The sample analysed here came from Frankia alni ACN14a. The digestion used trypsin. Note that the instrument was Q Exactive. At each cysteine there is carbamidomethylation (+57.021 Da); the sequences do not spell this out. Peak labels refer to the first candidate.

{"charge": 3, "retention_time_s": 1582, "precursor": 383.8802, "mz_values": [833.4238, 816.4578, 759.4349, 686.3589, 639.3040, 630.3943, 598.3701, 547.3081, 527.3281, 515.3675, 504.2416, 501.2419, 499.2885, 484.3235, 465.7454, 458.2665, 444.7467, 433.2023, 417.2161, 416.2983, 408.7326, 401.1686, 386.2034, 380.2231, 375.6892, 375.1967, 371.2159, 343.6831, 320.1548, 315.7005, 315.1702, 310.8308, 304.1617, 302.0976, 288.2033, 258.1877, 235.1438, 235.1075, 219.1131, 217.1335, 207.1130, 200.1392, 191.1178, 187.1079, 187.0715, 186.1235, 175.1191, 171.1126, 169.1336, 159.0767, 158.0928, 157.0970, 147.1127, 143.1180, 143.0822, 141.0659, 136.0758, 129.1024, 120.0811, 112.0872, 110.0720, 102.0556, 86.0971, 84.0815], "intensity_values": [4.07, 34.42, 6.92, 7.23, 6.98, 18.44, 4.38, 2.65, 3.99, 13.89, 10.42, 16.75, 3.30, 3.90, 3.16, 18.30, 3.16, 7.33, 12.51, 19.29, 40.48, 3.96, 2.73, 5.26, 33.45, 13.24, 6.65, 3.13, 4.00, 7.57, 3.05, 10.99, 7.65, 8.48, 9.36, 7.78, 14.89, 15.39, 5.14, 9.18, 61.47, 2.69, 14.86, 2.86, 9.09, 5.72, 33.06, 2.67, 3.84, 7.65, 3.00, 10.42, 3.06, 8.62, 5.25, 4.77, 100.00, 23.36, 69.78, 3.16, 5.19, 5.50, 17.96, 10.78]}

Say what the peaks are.
| m/z | ion |
|---|---|
| 84.08 | imm. K-NH3 |
| 86.10 | imm. L/I |
| 102.06 | imm. E |
| 112.09 | imm. R-NH3 |
| 129.10 | int(VG-CO) |
| 136.08 | imm. Y |
| 157.10 | int(VG) |
| 158.09 | y1-NH3 |
| 159.08 | int(GE-CO) |
| 175.12 | y1 |
| 187.07 | int(GE) |
| 200.14 | y3-NH3++ |
| 207.11 | a2 |
| 235.11 | b2 |
| 258.19 | y4++ |
| 288.20 | y2 |
| 302.10 | int(GED) |
| 315.70 | y5++ |
| 371.22 | y6-H2O++ |
| 380.22 | y6++ |
| 401.17 | int(VGED) |
| 408.73 | y7++ |
| 416.30 | y3 |
| 458.27 | y8++ |
| 515.37 | y4 |
| 630.39 | y5 |
| 759.43 | y6 |
| 816.46 | y7 |

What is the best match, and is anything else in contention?
AYVGEDVKIR
Est. probability: 99%

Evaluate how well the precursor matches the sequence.
Compared with the calculated m/z (383.8803), the error amounts to -0.2 ppm.